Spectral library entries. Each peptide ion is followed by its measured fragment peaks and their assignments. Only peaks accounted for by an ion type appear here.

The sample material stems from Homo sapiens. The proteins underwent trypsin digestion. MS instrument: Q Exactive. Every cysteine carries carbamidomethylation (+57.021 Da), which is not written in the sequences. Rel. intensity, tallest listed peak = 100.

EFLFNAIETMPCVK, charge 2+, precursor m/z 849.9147
120.081[39] = immonium F
129.102[3] = y1-H2O
130.086[3] = y1-NH3
147.113[7] = y1
186.087[5] = NA internal
230.096[4] = PC-CO internal
233.165[10] = FL-CO internal
243.134[3] = IE internal
246.182[6] = y2
249.123[40] = a2
258.090[21] = PC internal
259.109[11] = b2-H2O
261.159[9] = FL internal
262.119[11] = FN internal
277.118[61] = b2
299.171[4] = NAI internal
333.156[8] = FNA internal
357.159[15] = PCV internal
372.192[14] = b3-H2O
375.205[7] = LFN internal
390.203[20] = b3
406.211[6] = y3
446.238[5] = LFNA internal
485.252[3] = y4-H2O
503.265[100] = y4
519.258[3] = b4-H2O
634.301[19] = y5
704.340[15] = b6-H2O
722.346[5] = b6
735.355[20] = y6
864.396[31] = y7
977.478[25] = y8
1048.520[15] = y9
1162.559[17] = y10
1309.620[9] = y11
Confidence in the match: 99%